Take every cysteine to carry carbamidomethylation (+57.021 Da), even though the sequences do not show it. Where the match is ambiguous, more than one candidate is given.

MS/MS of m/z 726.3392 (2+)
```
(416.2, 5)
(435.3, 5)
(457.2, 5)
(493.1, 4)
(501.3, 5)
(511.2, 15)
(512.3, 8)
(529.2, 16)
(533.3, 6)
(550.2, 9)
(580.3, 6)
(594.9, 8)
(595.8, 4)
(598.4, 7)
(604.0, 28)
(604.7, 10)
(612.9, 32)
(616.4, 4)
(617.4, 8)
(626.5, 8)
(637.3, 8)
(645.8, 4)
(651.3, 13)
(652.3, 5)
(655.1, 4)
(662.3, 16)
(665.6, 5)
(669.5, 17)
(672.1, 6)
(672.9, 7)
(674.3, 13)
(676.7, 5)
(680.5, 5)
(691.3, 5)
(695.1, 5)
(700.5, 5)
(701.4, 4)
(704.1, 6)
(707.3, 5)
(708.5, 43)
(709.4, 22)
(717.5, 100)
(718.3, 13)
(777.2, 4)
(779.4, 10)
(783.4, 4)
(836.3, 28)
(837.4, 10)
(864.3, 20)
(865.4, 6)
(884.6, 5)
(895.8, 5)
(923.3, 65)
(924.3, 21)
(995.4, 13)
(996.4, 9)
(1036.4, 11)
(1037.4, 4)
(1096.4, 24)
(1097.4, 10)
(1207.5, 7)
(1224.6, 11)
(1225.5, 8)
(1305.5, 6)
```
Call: VTNTLSGGATDCQK
Posterior probability: 0.90
Modifications: only the fixed ones | Formula: C57H98N18O24S | Mass error: -5.8 ppm | Share of listed intensity explained: 45% | Cleavages seen: 10 of 13 | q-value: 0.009 | Neutral mass: 1450.664 Da | Residues the ladder does not order: N3-T4, G8-A9, C12-Q13
Matched peaks:
- y3+, 435.3
- y4+, 550.2
- y5+, 651.3
- y7+, 779.4
- y8+, 836.3
- y9+, 923.3
- y10+, 1036.4
- y12++, 626.5
- y13++, 676.7
- b4+, 416.2
- b5+, 529.2
- b6+, 616.4
- b13+, 1305.5
- b5-H2O+, 511.2
- b6-H2O+, 598.4
- b9-H2O+, 783.4
- a5+, 501.3
- p-H2O++, 717.5
- y5+ isotope, 652.3
- y8+ isotope, 837.4
- y9+ isotope, 924.3
- y10+ isotope, 1037.4

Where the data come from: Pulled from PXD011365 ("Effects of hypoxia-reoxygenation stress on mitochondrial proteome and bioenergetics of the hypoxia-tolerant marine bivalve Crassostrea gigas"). The sample under study is from Magallana gigas. Conditions of this sample: material: gill mitochondria; extract: phosphoprotein-enriched mitochondrial proteins. Digestion of the proteins employed trypsin. Low-resolution MS/MS; allow 0.5 m/z on fragment masses.